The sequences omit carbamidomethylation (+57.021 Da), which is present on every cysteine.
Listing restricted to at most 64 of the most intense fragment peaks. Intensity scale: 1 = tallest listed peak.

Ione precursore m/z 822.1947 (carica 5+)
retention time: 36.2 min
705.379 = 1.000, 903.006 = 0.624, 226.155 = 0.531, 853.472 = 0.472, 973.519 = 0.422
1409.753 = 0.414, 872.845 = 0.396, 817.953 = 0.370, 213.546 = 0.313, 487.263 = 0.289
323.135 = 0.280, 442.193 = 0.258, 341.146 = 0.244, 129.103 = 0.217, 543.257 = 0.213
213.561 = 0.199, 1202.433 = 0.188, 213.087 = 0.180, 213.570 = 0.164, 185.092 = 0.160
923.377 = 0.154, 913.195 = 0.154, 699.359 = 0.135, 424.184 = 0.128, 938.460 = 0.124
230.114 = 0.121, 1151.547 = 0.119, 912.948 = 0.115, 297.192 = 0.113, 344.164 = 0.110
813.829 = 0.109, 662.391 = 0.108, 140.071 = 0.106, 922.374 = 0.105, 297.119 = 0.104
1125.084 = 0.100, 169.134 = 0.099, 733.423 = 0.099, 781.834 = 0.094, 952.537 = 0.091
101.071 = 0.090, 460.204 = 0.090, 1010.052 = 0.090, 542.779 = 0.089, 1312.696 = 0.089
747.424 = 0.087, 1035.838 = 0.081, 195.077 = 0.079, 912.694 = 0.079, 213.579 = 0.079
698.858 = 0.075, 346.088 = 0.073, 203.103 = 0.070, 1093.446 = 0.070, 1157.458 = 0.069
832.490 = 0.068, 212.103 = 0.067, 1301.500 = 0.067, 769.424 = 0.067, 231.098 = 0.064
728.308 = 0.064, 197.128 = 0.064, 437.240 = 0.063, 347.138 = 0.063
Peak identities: imm(Q) = 101.071; y1-H2O = 129.103; int. PV-CO = 169.134; int. PV = 197.128; a2 = 203.103; int. TQ-H2O = 212.103; b2-H2O = 213.087; int. PK = 226.155; int. TQ = 230.114; b2 = 231.098; int. APK = 297.192; b3-H2O = 341.146; int. PVM[Oxidation] = 344.164; int. DDD = 346.088; int. M[Oxidation]AQ = 347.138; int. PPIE = 437.240; b4-H2O = 442.193; b4 = 460.204; y8^2 = 487.263; y9-H2O^2 = 542.779; int. PVM[Oxidation]AQ = 543.257; int. PKPPIE = 662.391; y12^2 = 705.379; int. PKEDEE = 728.308; y6 = 747.424; y13^2 = 769.424; y14^2 = 817.953; y15^2 = 853.472; y16^2 = 903.006; b9-CH4SO = 938.460; y17^2 = 952.537; y8 = 973.519; y18^2 = 1010.052; y27^3 = 1035.838; b19-H2O^2 = 1093.446; y20^2 = 1125.084; y11 = 1312.696; y12 = 1409.753
Proposed sequence: ETQTPVM[Oxidation]AQPKEDEEEDDDVVAPKPPIEPEEEKTLK
Confidence: fairly high
Formula: C175H280N42O69S
Calculated monoisotopic mass: 4105.9413 Da
Backbone bonds with an ion: 14 of 35
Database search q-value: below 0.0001
From protein: Cytoplasmic dynein 1 intermediate chain 2 (DYNC1I2, Q13409)
Position in protein: 159-194
Neutral mass: 4105.937 Da

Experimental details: Sample details: material: SDS-PAGE gel band of immunoprecipitate; treatment: immunoprecipitation with monoclonal antibody; extract: antibody pull-down, in-gel digest. Proteolytic enzyme: trypsin. Peptides were fragmented with HCD.